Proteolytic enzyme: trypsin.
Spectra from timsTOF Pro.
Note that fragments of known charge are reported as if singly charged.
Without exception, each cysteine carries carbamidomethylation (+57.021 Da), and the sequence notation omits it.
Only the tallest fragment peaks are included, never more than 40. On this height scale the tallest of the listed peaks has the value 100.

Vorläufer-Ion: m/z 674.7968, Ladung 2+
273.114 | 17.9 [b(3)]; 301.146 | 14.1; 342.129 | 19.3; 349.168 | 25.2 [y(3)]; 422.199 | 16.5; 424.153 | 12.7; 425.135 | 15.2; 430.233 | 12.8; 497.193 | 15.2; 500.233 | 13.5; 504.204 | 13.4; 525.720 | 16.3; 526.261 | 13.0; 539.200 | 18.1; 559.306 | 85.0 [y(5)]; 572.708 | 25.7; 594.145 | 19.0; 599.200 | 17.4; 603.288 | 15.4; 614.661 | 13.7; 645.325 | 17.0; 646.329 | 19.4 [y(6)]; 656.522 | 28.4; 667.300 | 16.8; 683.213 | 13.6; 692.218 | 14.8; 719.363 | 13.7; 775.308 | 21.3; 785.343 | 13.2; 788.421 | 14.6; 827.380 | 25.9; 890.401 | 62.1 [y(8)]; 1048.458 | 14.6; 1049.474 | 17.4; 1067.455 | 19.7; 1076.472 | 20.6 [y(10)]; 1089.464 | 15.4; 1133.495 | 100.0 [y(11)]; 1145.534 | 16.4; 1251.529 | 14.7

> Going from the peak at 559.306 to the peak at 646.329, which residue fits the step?
Gap 87.023: serine (S), residue mass 87.032.

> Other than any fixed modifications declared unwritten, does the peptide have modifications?
No.

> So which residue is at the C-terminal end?
Lysine, K.

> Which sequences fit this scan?
1) SQGGEDESPLSDK [99%]

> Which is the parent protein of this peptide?
Repressor of RNA polymerase III transcription MAF1 homolog (Maf1, Q9D0U6), residues 75 to 87.